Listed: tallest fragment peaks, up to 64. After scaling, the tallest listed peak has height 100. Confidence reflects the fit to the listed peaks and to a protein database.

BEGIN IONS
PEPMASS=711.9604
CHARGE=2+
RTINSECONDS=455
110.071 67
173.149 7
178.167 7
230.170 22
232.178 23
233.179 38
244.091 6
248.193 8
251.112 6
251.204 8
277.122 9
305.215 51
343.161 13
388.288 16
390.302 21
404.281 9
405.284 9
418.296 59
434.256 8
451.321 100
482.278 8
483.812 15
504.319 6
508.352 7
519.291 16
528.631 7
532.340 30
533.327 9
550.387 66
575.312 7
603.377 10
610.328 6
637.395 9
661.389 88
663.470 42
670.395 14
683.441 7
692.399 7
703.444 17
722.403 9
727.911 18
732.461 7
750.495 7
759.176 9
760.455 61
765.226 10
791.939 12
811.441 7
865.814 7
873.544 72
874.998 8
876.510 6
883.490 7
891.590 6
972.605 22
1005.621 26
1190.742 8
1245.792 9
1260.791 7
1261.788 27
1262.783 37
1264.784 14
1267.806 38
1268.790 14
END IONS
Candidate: (+304.21)-LNEVIVK(+304.21)
Confidence: 0.50
Other candidates: (+304.21)-LNEVLVK(+304.21), 0.50
Observed mass: 1421.906 Da
Assigned peaks (first sequence): 244.091 [int(NE)] | 305.215 [whole tag] | 343.161 [int(NEV)] | 390.302 [a1] | 418.296 [b1] | 451.321 [y1] | 532.340 [b2] | 550.387 [y2] | 661.389 [b3] | 663.470 [y3] | 703.444 [prec-NH3²⁺] | 732.461 [a4] | 760.455 [b4] | 873.544 [b5] | 891.590 [y5] | 972.605 [b6] | 1005.621 [y6]

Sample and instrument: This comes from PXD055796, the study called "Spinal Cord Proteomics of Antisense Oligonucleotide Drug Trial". Organism: Homo sapiens. Conditions of this sample: run type: fraction series; material: spinal cord tissue; extract: high-pH reversed-phase peptide fraction; fraction: 06. Proteins were subjected to digestion with trypsin. These are HCD spectra acquired on Orbitrap Astral.